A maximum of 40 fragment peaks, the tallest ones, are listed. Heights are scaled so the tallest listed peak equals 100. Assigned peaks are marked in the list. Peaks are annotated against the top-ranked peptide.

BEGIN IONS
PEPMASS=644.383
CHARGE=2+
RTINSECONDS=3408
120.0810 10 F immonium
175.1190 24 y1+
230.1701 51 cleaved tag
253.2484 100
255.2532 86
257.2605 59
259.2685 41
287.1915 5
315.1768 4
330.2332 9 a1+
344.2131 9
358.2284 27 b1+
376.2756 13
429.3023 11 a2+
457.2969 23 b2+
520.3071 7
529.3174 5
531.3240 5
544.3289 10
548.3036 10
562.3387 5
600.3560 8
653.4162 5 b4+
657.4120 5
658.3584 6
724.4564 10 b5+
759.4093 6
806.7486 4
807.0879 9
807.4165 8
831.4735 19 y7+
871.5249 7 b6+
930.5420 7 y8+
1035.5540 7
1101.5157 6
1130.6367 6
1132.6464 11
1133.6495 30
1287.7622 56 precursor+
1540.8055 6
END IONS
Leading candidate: [+229.1629]-QVPVAFLER
Assignment confidence: 99%
PTMs: a TMT 6/10/11-plex tag on the N-terminus | Chemical formula: C57[13C]4H99N14[15N]O15 | Intensity explained: 35% | Cleavages seen: 6 of 8 | Species: Pisum sativum | Order not fixed by the main ion series: P3-V4, L7-E8

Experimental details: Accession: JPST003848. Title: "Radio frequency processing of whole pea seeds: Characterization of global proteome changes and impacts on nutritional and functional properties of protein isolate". The sample under study is from Lathyrus oleraceus subsp. oleraceus. The sample: material: seed protein isolate. Proteolysis: trypsin. Mass spectrometer: Q Exactive.